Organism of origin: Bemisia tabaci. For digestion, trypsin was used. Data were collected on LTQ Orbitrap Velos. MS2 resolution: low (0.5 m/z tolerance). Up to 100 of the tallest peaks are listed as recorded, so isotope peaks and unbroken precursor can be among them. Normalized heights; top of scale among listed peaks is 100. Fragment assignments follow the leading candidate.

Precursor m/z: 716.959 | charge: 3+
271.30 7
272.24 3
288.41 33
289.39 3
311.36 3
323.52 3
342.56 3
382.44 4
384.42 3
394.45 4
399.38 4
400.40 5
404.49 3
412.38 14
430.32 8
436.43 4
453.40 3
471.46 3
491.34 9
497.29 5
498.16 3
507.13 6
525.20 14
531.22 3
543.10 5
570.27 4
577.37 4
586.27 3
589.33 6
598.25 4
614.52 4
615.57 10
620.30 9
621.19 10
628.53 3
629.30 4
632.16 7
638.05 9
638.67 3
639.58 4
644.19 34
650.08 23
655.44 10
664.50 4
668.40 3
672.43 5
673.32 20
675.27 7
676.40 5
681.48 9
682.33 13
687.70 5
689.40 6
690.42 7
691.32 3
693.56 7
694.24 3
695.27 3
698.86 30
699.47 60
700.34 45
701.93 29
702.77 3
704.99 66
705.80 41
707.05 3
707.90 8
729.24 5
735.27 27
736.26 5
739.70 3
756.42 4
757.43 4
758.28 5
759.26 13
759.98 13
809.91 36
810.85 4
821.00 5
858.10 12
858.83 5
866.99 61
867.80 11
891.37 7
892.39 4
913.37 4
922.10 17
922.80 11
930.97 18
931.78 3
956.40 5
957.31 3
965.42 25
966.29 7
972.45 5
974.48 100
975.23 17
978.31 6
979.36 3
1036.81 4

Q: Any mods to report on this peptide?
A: No modification to report.

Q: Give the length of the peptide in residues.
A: Residues: 20.

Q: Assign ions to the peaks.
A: y4 491.34, y5 +E 620.30, y6 +D 735.27, y12^2 673.32, y13^2 +G 701.93, y14^2 +D 759.26, y15^2 +T 809.91, y16^2 +N 866.99, y17^2 +Q 930.97, y18^2 +S 974.48, b5 531.22, b14^2 707.90, y17-H2O^2 922.10, y18-H2O^2 965.42, b14-H2O^2 698.86, y18^3 or b13-NH3^2 650.08, y6 M+1 736.26

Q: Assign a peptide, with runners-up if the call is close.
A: SNSQNTDGDHDSGVDESTQR
Match confidence: high

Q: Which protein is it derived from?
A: Microtubule-associated protein (BEMITA_LOCUS13166, A0A9P0CAF5), residues 24 to 43.

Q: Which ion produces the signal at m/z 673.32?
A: The peak at m/z 673.32 belongs to y12^2, i.e. the last 12 residues (DHDSGVDESTQR), charge 2+.

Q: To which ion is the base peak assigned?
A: The m/z 974.48 peak is y18^2, meaning the last 18 residues (SQNTDGDHDSGVDESTQR), charge 2+.

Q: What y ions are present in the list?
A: y4, y5, y6, y12, y13, y14, y15, y16, y17 and y18.